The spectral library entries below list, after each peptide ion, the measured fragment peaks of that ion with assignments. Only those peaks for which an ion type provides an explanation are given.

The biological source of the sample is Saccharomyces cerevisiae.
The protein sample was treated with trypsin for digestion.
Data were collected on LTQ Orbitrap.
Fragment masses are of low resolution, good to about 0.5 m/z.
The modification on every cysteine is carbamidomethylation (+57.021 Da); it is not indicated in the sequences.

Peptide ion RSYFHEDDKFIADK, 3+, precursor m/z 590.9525
226.3; I=5 b2-H2O
333.3; I=9 y3
346.3; I=16 b5^2
407.2; I=7 b3
418.8; I=9 y7^2
446.4; I=6 y4
468.5; I=42 b7^2
476.3; I=7 y8^2
526.0; I=100 b8^2
540.7; I=10 y9^2
542.5; I=21 b13^3
554.5; I=59 b4
555.4; I=18 b4 isotope
575.4; I=16 y5-H2O
576.3; I=18 y5-NH3
609.6; I=5 y10^2
654.5; I=15 b10-H2O^2
663.4; I=12 b10^2 or a5
691.4; I=46 b5
692.5; I=12 b5 isotope
719.8; I=19 b11^2
755.6; I=30 b12^2
813.2; I=83 b13^2
820.5; I=13 b6
836.5; I=14 y7
935.5; I=21 b7
936.4; I=7 b7 isotope
951.5; I=10 y8
952.7; I=6 y8 isotope
1050.4; I=19 b8
1051.5; I=14 b8 isotope
1080.4; I=9 y9
1081.6; I=5 y9 isotope
Certainty: confident, 99%